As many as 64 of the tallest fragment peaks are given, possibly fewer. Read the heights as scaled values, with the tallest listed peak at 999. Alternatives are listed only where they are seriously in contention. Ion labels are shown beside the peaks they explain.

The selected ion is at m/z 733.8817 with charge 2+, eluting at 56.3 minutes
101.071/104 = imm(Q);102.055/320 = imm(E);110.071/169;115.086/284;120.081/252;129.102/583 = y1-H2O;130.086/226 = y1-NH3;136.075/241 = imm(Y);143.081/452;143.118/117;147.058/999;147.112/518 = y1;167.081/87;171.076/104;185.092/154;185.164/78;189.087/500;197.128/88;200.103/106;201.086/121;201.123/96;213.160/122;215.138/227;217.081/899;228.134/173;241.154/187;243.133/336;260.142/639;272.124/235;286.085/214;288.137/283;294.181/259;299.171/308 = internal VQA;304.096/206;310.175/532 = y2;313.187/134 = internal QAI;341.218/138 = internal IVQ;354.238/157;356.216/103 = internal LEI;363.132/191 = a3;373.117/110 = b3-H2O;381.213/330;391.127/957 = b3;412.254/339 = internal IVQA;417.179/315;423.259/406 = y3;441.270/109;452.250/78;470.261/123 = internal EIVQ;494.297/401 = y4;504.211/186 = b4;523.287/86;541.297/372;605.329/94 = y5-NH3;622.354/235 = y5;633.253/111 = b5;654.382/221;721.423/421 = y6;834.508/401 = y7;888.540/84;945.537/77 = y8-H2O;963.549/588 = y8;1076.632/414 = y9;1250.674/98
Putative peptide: (carb)-SEMLEIVQAIYK [99%]
Modified residues: carbamylation on the N-terminus
Precursor error: +0.1 ppm
Share of listed intensity explained: 47%
Species: Homo sapiens
Measured neutral mass: 1465.749 Da

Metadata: organism=Homo sapiens. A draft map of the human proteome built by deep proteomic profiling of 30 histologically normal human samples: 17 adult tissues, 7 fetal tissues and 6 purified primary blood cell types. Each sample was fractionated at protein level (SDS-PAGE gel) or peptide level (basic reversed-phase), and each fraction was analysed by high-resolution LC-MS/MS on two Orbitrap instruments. The sample: clinical group: histologically normal; time: fetal; material: brain; extract: SDS-PAGE gel protein fractionation; method: gel fractionation, LTQ Orbitrap Velos; fraction: 26. Digestion was done with trypsin. Fragmented by HCD.